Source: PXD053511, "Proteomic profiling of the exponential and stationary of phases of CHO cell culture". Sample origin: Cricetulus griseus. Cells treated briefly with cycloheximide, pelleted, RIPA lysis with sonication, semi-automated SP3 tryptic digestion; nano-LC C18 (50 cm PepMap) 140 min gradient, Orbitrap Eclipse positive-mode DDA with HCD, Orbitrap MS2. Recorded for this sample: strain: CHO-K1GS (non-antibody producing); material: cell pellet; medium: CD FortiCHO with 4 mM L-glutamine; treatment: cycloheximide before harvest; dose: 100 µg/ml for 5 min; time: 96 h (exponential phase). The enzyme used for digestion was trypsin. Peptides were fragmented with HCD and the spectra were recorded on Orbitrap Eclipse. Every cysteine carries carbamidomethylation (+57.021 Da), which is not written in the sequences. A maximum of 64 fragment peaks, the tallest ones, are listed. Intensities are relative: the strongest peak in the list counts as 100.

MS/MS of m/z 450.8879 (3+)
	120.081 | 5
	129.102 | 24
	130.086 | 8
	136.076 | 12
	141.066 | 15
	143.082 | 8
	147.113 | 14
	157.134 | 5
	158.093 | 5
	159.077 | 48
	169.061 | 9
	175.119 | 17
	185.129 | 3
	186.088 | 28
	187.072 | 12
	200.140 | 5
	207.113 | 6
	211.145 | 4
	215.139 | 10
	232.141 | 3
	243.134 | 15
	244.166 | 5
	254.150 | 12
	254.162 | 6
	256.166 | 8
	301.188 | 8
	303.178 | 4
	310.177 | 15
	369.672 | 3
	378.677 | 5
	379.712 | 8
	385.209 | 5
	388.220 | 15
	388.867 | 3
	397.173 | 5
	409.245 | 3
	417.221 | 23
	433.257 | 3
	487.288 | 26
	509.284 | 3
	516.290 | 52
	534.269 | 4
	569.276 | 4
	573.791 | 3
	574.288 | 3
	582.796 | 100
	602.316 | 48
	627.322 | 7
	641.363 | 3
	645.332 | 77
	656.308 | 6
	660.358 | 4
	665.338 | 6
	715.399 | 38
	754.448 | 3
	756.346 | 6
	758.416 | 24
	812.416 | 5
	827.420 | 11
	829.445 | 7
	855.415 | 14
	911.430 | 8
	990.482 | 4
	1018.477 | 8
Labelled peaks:
| m/z | ion |
|---|---|
| 147.11 | y1 |
| 310.18 | y2 |
| 409.25 | y3 |
| 569.28 | y4 |
| 656.31 | y5 |
| 911.43 | y8 |
| 534.27 | y9++ |
| 582.80 | y10++ |
| 388.87 | y10+++ |
| 187.07 | b2 |
| 129.10 | y1-H2O |
| 130.09 | y1-NH3 |
| 573.79 | y10-H2O++ |
| 574.29 | y10-NH3++ |
| 169.06 | b2-H2O |
| 159.08 | a2 |
| 509.28 | int(PRPSA) |
| 136.08 | immonium Y |
Potential peptides:
1) DAPRPSASCVYK [99%]
Mods: only the fixed ones; Theoretical neutral mass: 1349.6398 Da; Precursor error: +1.5 ppm; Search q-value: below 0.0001; Protein match: Vitamin K-dependent gamma-carboxylase (Ggcx, G3HPZ1); Residues: 335-346; Organism: Cricetulus griseus; Order not shown by the fragments: D1-A2, P5-A7
Probable co-eluting peptide: AAIEVNAGR (2+, m/z 450.75): b2 143.08, y1 175.12, y2 232.14, b3 256.17, y3 303.18, b4 385.21, y4 417.22, y5 516.29, y6 645.33, y7 758.42